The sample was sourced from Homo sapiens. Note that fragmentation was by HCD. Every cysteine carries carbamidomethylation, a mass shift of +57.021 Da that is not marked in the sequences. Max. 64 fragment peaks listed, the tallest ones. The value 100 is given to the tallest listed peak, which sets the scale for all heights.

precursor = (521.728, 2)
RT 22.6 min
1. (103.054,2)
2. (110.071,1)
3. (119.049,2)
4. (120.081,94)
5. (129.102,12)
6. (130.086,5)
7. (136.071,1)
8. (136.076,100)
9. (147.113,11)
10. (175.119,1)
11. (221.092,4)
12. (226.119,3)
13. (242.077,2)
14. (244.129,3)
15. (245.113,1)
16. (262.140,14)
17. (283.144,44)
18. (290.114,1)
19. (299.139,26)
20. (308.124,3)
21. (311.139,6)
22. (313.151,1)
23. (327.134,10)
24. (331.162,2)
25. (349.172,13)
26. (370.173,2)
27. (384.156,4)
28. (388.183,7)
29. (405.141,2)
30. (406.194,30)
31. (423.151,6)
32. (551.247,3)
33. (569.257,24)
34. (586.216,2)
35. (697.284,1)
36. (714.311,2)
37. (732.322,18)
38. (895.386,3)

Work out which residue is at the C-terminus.
K = lysine.

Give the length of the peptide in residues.
8 amino acid residues.

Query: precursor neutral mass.
Multiplying (m/z − 1.00728) by 2 gives a neutral mass of 1041.441 Da.

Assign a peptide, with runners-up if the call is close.
1. FYYYGSDK (0.99)

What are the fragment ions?
mz,ion
147.113,y(1)
262.140,y(2)
349.172,y(3)
406.194,y(4)
569.257,y(5)
732.322,y(6)
895.386,y(7)
311.139,b(2)
129.102,y(1)-18
130.086,y(1)-17
244.129,y(2)-18
245.113,y(2)-17
331.162,y(3)-18
388.183,y(4)-18
551.247,y(5)-18
714.311,y(6)-18
283.144,a(2)
221.092,int(YG)
290.114,int(YGS-18)
299.139,int(YY-28)
308.124,int(YGS)
327.134,int(YY)
384.156,int(YYG)
423.151,int(YGSD)
120.081,immonium F
136.076,immonium Y

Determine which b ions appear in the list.
b2.

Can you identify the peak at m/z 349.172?
m/z 349.172 is due to y(3), that is, the last 3 residues (SDK), charge 1+.

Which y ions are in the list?
y1, y2, y3, y4, y5, y6 and y7.

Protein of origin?
Src kinase-associated phosphoprotein 2 (SKAP2, O75563), residues 149 to 156.